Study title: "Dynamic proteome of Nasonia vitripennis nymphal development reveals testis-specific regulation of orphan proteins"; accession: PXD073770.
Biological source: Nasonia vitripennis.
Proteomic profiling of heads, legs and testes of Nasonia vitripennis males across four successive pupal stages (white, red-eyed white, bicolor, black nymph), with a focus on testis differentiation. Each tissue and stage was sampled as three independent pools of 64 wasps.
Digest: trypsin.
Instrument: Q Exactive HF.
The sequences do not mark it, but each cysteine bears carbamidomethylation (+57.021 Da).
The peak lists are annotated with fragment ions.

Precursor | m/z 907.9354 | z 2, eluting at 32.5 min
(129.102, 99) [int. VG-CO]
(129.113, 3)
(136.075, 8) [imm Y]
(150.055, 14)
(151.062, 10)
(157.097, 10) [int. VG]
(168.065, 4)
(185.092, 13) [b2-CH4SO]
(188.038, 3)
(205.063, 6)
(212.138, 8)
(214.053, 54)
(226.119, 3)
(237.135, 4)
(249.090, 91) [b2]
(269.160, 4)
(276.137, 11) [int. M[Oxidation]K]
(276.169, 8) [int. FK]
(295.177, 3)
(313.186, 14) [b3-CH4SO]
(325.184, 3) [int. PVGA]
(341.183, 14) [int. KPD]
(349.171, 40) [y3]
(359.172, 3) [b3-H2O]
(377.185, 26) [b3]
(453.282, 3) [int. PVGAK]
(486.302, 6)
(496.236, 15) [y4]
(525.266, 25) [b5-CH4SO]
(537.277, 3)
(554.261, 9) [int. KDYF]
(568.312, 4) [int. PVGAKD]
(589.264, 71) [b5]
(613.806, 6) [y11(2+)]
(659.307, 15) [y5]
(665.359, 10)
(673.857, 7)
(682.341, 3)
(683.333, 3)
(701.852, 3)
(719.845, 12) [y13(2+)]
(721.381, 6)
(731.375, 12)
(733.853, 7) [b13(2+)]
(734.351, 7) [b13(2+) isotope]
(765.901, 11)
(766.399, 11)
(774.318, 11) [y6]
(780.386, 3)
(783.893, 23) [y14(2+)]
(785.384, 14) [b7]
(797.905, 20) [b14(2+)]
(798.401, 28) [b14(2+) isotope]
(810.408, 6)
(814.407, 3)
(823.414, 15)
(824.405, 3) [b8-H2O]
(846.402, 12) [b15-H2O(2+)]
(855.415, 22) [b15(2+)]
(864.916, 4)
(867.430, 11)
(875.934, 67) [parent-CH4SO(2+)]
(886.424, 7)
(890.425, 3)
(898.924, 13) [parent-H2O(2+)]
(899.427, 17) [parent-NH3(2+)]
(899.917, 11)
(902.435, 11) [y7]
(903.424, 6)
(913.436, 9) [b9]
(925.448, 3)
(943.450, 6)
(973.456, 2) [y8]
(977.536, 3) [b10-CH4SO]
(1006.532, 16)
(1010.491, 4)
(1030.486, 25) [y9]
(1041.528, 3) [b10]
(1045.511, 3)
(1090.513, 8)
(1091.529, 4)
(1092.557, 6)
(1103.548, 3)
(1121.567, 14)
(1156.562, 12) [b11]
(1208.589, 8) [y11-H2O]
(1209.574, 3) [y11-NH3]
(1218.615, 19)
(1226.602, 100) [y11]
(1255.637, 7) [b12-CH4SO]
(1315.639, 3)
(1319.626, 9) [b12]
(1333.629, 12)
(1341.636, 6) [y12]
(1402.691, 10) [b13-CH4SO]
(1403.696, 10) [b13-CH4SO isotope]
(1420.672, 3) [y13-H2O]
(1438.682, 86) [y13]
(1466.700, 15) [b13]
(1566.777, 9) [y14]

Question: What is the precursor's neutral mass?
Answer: Using (m/z − 1.00728) × 2, the mass is 1813.856 Da.

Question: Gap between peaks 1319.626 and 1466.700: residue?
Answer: The gap comes to 147.074. The residue that fits is phenylalanine (F), residue mass 147.068.

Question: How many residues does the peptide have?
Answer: A total of 16 residues.

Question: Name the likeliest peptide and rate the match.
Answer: TM[Oxidation]KPDPVGAKDYFKDS
Assignment confidence: 99%

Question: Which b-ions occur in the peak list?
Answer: b2, b3, b5, b7, b9, b10, b11, b12, b13, b14 and b15.